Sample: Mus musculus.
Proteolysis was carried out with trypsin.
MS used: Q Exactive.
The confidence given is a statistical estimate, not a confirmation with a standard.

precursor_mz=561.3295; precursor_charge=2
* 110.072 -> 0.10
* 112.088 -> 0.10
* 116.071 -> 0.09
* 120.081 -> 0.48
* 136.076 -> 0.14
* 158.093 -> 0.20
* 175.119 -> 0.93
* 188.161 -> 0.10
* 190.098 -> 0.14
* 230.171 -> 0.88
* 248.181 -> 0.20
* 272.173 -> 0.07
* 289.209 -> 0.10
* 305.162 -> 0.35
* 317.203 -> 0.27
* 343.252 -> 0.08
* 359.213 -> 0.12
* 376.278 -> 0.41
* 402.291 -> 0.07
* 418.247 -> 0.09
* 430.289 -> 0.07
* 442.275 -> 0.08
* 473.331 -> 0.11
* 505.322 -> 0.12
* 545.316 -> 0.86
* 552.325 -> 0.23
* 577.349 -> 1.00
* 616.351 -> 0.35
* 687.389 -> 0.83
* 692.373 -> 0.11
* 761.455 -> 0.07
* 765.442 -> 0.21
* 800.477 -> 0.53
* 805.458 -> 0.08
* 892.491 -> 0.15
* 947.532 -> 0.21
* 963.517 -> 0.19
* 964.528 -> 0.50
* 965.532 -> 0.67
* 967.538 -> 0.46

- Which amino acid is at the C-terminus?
  The residue is arginine (R).

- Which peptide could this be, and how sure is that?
  [TMT6plex]-SIDAALFR (99%)

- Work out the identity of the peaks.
  112.088 → imm. R-17
120.081 → imm. F
158.093 → y1-17
175.119 → y1
230.171 → cleaved tag
289.209 → a1
305.162 → y2-17
317.203 → b1
402.291 → a2
418.247 → y3-17
430.289 → b2
545.316 → b3
552.325 → precursor-18^2
577.349 → y5
616.351 → b4
687.389 → b5
692.373 → y6
800.477 → b6
805.458 → y7
947.532 → b7

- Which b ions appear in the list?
  b1, b2, b3, b4, b5, b6 and b7.

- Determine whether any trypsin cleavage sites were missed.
  Count: 0.